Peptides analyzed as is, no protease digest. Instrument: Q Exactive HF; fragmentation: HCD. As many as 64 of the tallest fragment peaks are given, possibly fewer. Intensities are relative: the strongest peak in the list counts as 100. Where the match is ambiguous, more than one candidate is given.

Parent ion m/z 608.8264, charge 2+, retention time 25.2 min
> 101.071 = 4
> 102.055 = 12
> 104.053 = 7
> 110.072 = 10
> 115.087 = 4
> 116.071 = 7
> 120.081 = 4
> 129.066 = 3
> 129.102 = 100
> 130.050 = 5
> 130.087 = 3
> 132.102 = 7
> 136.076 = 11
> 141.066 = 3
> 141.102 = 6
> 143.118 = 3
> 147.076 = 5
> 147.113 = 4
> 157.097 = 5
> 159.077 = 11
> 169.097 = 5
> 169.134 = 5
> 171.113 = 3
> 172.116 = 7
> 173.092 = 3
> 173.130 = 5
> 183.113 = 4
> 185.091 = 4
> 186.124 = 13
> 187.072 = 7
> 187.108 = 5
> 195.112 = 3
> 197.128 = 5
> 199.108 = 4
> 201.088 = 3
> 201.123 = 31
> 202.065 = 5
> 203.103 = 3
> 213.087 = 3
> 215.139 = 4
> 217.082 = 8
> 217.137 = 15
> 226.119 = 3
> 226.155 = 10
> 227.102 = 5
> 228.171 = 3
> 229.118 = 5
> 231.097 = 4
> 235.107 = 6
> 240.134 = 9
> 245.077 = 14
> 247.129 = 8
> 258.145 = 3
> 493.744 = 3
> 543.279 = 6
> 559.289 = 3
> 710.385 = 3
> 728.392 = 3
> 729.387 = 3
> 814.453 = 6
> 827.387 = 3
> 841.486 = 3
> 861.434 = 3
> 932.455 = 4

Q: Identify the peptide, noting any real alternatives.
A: VGKADKEIEDL
Reliability: secure

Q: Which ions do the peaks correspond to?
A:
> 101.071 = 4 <unassigned>
> 102.055 = 12 <immonium E>
> 104.053 = 7 <unassigned>
> 110.072 = 10 <unassigned>
> 115.087 = 4 <unassigned>
> 116.071 = 7 <unassigned>
> 120.081 = 4 <unassigned>
> 129.066 = 3 <unassigned>
> 129.102 = 100 <a2>
> 130.050 = 5 <unassigned>
> 130.087 = 3 <unassigned>
> 132.102 = 7 <y1>
> 136.076 = 11 <unassigned>
> 141.066 = 3 <unassigned>
> 141.102 = 6 <unassigned>
> 143.118 = 3 <unassigned>
> 147.076 = 5 <unassigned>
> 147.113 = 4 <unassigned>
> 157.097 = 5 <b2>
> 159.077 = 11 <unassigned>
> 169.097 = 5 <unassigned>
> 169.134 = 5 <unassigned>
> 171.113 = 3 <unassigned>
> 172.116 = 7 <unassigned>
> 173.092 = 3 <unassigned>
> 173.130 = 5 <unassigned>
> 183.113 = 4 <unassigned>
> 185.091 = 4 <unassigned>
> 186.124 = 13 <unassigned>
> 187.072 = 7 <unassigned>
> 187.108 = 5 <unassigned>
> 195.112 = 3 <unassigned>
> 197.128 = 5 <unassigned>
> 199.108 = 4 <unassigned>
> 201.088 = 3 <unassigned>
> 201.123 = 31 <unassigned>
> 202.065 = 5 <unassigned>
> 203.103 = 3 <unassigned>
> 213.087 = 3 <unassigned>
> 215.139 = 4 <unassigned>
> 217.082 = 8 <unassigned>
> 217.137 = 15 <unassigned>
> 226.119 = 3 <unassigned>
> 226.155 = 10 <unassigned>
> 227.102 = 5 <unassigned>
> 228.171 = 3 <unassigned>
> 229.118 = 5 <y2-H2O>
> 231.097 = 4 <unassigned>
> 235.107 = 6 <unassigned>
> 240.134 = 9 <unassigned>
> 245.077 = 14 <unassigned>
> 247.129 = 8 <y2>
> 258.145 = 3 <unassigned>
> 493.744 = 3 <unassigned>
> 543.279 = 6 <b10 2+>
> 559.289 = 3 <y10 2+>
> 710.385 = 3 <b7-H2O>
> 728.392 = 3 <b7>
> 729.387 = 3 <unassigned>
> 814.453 = 6 <unassigned>
> 827.387 = 3 <unassigned>
> 841.486 = 3 <b8>
> 861.434 = 3 <unassigned>
> 932.455 = 4 <y8>

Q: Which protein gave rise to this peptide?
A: Troponin I (B9VJM2), residues 82 to 92.